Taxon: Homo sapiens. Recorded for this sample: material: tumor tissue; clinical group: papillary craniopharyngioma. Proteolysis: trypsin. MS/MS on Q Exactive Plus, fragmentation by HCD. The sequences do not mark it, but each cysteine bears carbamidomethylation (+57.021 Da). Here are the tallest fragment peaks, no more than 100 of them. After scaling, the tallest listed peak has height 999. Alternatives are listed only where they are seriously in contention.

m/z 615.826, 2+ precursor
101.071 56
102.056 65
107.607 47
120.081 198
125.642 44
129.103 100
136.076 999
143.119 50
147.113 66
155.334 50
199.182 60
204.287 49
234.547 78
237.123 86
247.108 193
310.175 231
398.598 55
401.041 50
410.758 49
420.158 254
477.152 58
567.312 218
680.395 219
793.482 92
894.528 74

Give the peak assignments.
| m/z | ion |
|---|---|
| 147.113 | y1 +K |
| 310.175 | y2 +Y |
| 567.312 | y5 +SGL |
| 680.395 | y6 +L |
| 793.482 | y7 +L |
| 894.528 | y8 +T |
| 129.103 | y1-H2O |
| 420.158 | b3-H2O |
| 136.076 | imm. Y |

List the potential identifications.
- [Acetyl]-MYTLLSGLYK (99%)

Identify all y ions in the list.
y1, y2, y5, y6, y7 and y8.

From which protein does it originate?
ADP-ribosylation factor-related protein 1 (ARFRP1, Q13795), residues 1 to 10.

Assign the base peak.
What appears at m/z 136.076 is imm. Y, namely the immonium ion of tyrosine.

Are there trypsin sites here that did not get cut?
No.